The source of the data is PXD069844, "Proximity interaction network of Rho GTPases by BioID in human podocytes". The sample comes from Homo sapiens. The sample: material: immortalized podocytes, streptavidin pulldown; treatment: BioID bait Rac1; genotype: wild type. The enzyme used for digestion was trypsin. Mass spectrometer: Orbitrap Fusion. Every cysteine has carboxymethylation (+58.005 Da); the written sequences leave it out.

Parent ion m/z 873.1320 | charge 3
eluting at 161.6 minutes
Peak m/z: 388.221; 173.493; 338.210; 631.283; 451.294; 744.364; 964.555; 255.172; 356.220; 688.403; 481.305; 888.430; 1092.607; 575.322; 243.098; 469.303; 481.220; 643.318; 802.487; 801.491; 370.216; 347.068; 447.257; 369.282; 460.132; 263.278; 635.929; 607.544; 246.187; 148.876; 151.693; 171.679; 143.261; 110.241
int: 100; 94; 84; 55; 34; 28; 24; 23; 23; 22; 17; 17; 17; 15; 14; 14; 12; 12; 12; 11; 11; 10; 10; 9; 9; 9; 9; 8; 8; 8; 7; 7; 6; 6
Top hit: [Formyl]-IITITGTQDQIQNAQYLLQNSVK (40%); another sequence or form (60%)
Interpreted peaks:
y2 246.187
b2 255.172
b3-H2O 338.210
b3 356.220
y4 447.257
b4-H2O 451.294
b4 469.303
y5 575.322
y6 688.403
y7 801.491
y8 964.555
y9 1092.607